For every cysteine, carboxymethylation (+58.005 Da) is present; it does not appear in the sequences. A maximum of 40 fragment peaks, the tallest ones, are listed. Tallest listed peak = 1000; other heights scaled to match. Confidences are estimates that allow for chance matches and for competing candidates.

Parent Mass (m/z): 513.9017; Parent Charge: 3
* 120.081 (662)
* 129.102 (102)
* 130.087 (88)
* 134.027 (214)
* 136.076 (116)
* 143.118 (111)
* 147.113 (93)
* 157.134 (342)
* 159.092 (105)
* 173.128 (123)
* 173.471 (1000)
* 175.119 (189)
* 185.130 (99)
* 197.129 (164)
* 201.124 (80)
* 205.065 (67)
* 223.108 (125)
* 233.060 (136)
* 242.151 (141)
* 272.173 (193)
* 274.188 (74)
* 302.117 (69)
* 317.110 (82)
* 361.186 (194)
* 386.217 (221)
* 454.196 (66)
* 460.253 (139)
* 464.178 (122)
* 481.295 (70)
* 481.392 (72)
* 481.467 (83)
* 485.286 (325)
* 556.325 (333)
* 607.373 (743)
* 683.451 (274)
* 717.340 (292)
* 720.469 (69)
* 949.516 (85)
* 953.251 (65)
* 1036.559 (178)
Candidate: VTWDSSFCAVNPR (99%)
PTMs: only the fixed ones | Precursor error: +0.6 ppm | Matched intensity: 33% | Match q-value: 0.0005 | Order not fixed by the main ion series: V1-T2, W3-F7
Peaks accounted for: {"immonium F": 120.08, "y5": 556.33, "y4": 485.29, "y6": 717.34, "y3": 386.22, "y2": 272.17, "y1": 175.12, "a2": 173.13, "immonium W": 159.09, "b2": 201.12}

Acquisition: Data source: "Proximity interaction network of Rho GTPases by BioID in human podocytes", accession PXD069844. The sample analysed here came from Homo sapiens. Sample details: material: immortalized podocytes, streptavidin pulldown; treatment: BioID bait Rac1; genotype: wild type. The protease used was trypsin. Source instrument: Orbitrap Fusion.